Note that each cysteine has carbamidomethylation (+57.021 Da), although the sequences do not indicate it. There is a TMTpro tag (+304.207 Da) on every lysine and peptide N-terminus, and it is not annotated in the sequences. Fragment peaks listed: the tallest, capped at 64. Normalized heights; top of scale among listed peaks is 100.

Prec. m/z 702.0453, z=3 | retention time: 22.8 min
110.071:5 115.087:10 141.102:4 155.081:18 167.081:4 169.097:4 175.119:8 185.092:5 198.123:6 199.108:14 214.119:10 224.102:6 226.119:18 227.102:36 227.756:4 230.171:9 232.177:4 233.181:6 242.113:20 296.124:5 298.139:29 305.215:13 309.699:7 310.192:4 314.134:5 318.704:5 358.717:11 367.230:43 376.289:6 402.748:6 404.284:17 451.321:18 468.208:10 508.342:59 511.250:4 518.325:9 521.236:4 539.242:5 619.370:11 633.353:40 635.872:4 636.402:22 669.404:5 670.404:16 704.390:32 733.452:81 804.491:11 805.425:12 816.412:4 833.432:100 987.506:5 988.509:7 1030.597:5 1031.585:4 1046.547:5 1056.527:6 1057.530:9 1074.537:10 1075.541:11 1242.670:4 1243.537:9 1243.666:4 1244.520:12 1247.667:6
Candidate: VNDAEPGSPEAPQGK
Reliability: firm, 99%
Also possible: nothing close
PTMs: only the fixed ones
Molecular formula: C78[13C]14H148N20[15N]4O31
Bond coverage: 12 of 14
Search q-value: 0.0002
Protein: ATP-dependent RNA helicase DDX51 (DDX51, Q8N8A6)
Position in protein: 76-90
Observed mass: 2103.114 Da
Assignments: 833.432 b5 | 733.452 y4 | 508.342 y2 | 367.230 y4^2+ | 633.353 b3 | 227.102 EP internal | 704.390 b4 | 298.139 AEP internal | 636.402 y3 | 242.113 PGS internal | 451.321 y1 | 155.081 PG internal | 226.119 PQ internal | 404.284 b1 | 199.108 EP-CO internal | 305.215 tag ion | 358.717 y4-NH3^2+ | 619.370 y3-NH3 | 1075.541 b8 iso1 | 804.491 y5 | 468.208 PGSPE internal | 1074.537 b8 | 518.325 b2 | 1056.527 b8-H2O | 402.748 y5^2+ | 224.102 PGS-H2O internal | 376.289 a1 | 198.123 PQ-CO internal | 296.124 SPE-H2O internal | 314.134 SPE internal | 987.506 b7 | 539.242 PGSPEA internal | 185.092 SP internal | 1046.547 a8 | 318.704 y3^2+ | 169.097 AP internal | 141.102 AP-CO internal | 310.192 y3-NH3^2+ | 167.081 SP-H2O internal | 816.412 b5-NH3

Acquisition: Sample organism: Homo sapiens. The sample: material: cells. Digest: trypsin. MS/MS fragmentation: HCD.